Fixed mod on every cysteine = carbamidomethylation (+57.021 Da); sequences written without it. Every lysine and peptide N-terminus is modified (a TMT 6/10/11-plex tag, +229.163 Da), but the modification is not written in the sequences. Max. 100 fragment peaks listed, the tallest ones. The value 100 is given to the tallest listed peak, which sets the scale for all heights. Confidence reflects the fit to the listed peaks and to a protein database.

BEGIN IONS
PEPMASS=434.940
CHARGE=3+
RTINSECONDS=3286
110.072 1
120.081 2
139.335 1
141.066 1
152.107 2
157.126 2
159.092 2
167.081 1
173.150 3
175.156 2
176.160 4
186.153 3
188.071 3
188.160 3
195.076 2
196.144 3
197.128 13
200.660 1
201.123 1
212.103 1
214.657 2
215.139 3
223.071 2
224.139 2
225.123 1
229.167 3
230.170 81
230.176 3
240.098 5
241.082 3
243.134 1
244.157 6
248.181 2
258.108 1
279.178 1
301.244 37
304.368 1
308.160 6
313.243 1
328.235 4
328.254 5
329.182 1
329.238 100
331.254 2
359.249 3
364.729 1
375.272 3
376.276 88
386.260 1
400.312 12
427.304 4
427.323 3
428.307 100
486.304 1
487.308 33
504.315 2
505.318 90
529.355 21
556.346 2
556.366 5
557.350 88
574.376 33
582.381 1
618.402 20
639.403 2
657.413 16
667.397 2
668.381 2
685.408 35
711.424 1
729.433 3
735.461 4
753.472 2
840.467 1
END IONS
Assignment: VVEQLEK (high)
Modified residues: only the fixed ones
Theoretical neutral mass: 1301.7960 Da
Matched intensity: 83%
Bond coverage: 6 of 6
Species: Homo sapiens
Neutral mass: 1301.798 Da
Residues the ladder does not order: none
Peaks accounted for:
ion	m/z
b2	428.307
b1	329.238
y2	505.318
b3	557.350
y1	376.276
intact tag	230.170
a1	301.244
b4	685.408
y2-18	487.308
a3	529.355
y3	618.402
a4	657.413
a2	400.312
y2-18(2+)	244.157
int(EQ-18)	240.098
int(LE-28)	215.139
y1-17	359.249
y4-17	729.433
b4-17	668.381
b4-18	667.397
int(EQ)	258.108
y4-18(2+)	364.729
int(LE)	243.134
int(LE-18)	225.123

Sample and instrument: The specimen is from Homo sapiens. Proteins were proteolysed with trypsin. Fragmentation: HCD; instrument: Q Exactive HF.